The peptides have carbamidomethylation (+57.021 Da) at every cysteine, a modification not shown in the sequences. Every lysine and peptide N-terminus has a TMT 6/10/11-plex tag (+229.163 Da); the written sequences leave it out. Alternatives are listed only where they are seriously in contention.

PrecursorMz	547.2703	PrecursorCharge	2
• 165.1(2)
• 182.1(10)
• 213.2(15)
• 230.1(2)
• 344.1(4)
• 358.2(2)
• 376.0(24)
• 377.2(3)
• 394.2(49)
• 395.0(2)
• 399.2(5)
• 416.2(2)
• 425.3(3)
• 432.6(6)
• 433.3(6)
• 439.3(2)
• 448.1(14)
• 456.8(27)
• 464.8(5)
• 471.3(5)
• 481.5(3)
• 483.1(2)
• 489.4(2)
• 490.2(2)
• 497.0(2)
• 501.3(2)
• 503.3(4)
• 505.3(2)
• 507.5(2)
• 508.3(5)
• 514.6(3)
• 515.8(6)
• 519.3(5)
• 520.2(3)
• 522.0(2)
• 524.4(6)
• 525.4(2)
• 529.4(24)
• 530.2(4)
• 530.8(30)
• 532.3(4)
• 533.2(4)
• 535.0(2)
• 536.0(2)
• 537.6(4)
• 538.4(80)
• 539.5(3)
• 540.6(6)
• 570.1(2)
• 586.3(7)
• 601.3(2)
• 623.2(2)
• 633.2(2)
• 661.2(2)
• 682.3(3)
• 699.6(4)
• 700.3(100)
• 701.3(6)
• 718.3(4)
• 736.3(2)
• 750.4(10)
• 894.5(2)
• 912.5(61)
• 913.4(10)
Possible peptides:
1. QIDNPDY (near certain, 98%)
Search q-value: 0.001
Observed mass: 1092.526 Da
Peptide ends: one end was not made by the enzyme
Matched peaks:
• 165.1(2) [?]
• 182.1(10) [y1]
• 213.2(15) [?]
• 230.1(2) [?]
• 344.1(4) [?]
• 358.2(2) [b1]
• 376.0(24) [?]
• 377.2(3) [?]
• 394.2(49) [y3]
• 395.0(2) [y3 M+1]
• 399.2(5) [?]
• 416.2(2) [?]
• 425.3(3) [?]
• 432.6(6) [?]
• 433.3(6) [?]
• 439.3(2) [?]
• 448.1(14) [?]
• 456.8(27) [?]
• 464.8(5) [?]
• 471.3(5) [b2]
• 481.5(3) [?]
• 483.1(2) [?]
• 489.4(2) [?]
• 490.2(2) [y4-H2O]
• 497.0(2) [?]
• 501.3(2) [?]
• 503.3(4) [?]
• 505.3(2) [?]
• 507.5(2) [?]
• 508.3(5) [y4]
• 514.6(3) [?]
• 515.8(6) [?]
• 519.3(5) [?]
• 520.2(3) [?]
• 522.0(2) [?]
• 524.4(6) [?]
• 525.4(2) [?]
• 529.4(24) [?]
• 530.2(4) [?]
• 530.8(30) [?]
• 532.3(4) [?]
• 533.2(4) [?]
• 535.0(2) [?]
• 536.0(2) [?]
• 537.6(4) [?]
• 538.4(80) [precursor-H2O²⁺]
• 539.5(3) [?]
• 540.6(6) [?]
• 570.1(2) [?]
• 586.3(7) [b3]
• 601.3(2) [?]
• 623.2(2) [y5]
• 633.2(2) [?]
• 661.2(2) [?]
• 682.3(3) [b4-H2O]
• 699.6(4) [?]
• 700.3(100) [b4]
• 701.3(6) [b4 M+1]
• 718.3(4) [y6-H2O]
• 736.3(2) [?]
• 750.4(10) [?]
• 894.5(2) [b6-H2O]
• 912.5(61) [b6]
• 913.4(10) [b6 M+1]

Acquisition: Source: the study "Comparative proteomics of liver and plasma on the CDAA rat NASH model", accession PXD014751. Source organism: Rattus norvegicus. Recorded for this sample: strain: Han Wistar (RjHan:WI); time: 12 weeks on diet; diet: CDAA and CSAA animals mixed in one TMT plex. Digestion enzyme: trypsin. Note that the data were acquired on Orbitrap Fusion Lumos with CID fragmentation. The fragment scans are low resolution (about ±0.5 m/z).